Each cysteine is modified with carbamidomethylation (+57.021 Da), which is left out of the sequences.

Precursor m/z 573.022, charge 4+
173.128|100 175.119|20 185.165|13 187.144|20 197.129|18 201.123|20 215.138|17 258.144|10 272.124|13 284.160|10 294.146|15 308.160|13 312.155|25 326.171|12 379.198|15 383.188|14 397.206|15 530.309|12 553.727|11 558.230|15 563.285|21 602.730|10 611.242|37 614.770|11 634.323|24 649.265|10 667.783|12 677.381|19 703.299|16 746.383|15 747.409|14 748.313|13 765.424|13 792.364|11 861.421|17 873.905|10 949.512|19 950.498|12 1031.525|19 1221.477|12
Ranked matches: {"SLGDVAYHDYHGILVDEEEK": "fairly high, 90%"}
Chemical formula: C101H149N25O36
Calculated monoisotopic mass: 2288.0597 Da
Cleavages seen: 7 of 19
Protein match: Alpha-adducin (Add1, Q9QYC0)
Taxon: Mus musculus
Peptide ends: one end was not made by the enzyme
Order not shown by the fragments: S1-L2, D4-A6, H8-H11, G12-I13, L14-V15, D16-K20
Assigned peaks:
173.128 → a2
201.123 → b2
258.144 → b3
272.124 → int(GDV)
649.265 → y5
792.364 → y13^2
861.421 → y7
873.905 → y14^2
1031.525 → y9

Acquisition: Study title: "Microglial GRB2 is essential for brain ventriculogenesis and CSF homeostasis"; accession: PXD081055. The sample analysed here came from Mus musculus. The sample: material: whole brain; genotype: wild type (Grb2 fl/fl control). Proteolysis: trypsin. Measured on Q Exactive Plus (HCD).